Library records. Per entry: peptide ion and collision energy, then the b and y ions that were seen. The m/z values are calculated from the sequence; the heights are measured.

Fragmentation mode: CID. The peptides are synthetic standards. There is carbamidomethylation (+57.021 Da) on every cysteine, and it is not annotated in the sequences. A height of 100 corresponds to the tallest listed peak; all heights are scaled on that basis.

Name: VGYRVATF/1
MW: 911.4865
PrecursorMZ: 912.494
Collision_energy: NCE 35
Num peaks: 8
320.160 9 b3
476.262 100 b4
575.330 21 b5
593.341 15 y5
646.367 24 b6
747.415 62 b7
756.404 19 y6
813.425 6 y7

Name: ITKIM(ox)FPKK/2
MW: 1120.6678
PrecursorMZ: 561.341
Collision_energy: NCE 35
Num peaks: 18
215.139 8 b2
275.208 3 y2
343.234 9 b3
372.261 14 y3
390.228 3 y6(2+)
454.275 100 y7(2+)
456.318 22 b4
488.288 8 b8(2+)
504.799 81 y8(2+)
519.329 15 y4
603.353 11 b5
666.364 31 y5
750.422 14 b6
779.448 55 y6
847.475 3 b7
907.543 36 y7
975.570 26 b8
1008.591 4 y8

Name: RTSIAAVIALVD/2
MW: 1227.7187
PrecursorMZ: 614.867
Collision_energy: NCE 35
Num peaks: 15
233.113 4 y2
346.197 1 y3
406.753 1 b8(2+)
417.234 3 y4
498.814 59 b10(2+)
529.309 2 b5
530.318 6 y5
548.348 100 b11(2+)
600.346 2 b6
699.415 7 b7
700.424 3 y7
812.499 7 b8
883.536 8 b9
884.545 3 y9
996.620 16 b10

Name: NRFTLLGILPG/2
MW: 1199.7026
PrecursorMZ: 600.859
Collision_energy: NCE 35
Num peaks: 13
173.092 11 y2
286.176 22 y3
456.282 2 y5
458.274 11 b8(2+)
514.816 41 b9(2+)
543.837 16 y10(2+)
563.343 5 b10(2+)
569.366 6 y6
632.352 3 b5
745.436 8 b6
802.457 2 b7
915.541 57 b8
1028.625 100 b9